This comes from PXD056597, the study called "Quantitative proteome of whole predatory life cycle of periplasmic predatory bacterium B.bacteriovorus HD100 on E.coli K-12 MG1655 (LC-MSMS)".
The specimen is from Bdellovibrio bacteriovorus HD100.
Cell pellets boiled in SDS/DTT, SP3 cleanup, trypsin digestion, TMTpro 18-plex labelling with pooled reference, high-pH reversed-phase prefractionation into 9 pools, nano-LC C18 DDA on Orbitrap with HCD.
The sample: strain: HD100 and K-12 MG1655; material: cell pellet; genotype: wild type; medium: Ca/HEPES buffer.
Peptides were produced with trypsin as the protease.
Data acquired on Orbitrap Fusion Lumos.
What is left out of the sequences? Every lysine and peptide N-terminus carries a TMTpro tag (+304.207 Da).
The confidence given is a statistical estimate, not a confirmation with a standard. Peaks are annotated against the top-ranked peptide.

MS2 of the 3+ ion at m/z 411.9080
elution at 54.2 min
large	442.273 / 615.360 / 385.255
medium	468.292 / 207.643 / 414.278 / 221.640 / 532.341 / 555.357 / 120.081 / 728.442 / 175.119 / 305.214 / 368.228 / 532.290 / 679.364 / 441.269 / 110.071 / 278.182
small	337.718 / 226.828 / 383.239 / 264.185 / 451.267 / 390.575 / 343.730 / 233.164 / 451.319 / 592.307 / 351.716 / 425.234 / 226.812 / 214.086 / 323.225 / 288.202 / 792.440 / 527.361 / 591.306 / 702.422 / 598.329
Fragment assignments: 175.119 y1; 288.202 y2; 385.255 y3; 532.290 y4; 679.364 y5; 792.440 y6; 442.273 b1; 221.640 b1++; 555.357 b2; 278.182 b2++; 702.422 b3; 351.716 b3++; 425.234 b4++; 368.228 y3-NH3; 468.292 y4-CH4SO; 615.360 y5-CH4SO; 728.442 y6-CH4SO; 414.278 a1; 527.361 a2; 390.575 parent-CH4SO+++; 110.071 Imm-H; 120.081 Imm-F; 305.214 whole tag
Best match: HLFM[+15.9949]PIR
Posterior probability: 99%
Mods: oxidation on M4
Formula: C51[13C]7H93N13[15N]2O12S
Precursor error: -0.2 ppm
Protein match: Glutamate--tRNA ligase (gltX, Q6MKR6)
Organism: Bdellovibrio bacteriovorus
Neutral mass: 1232.702 Da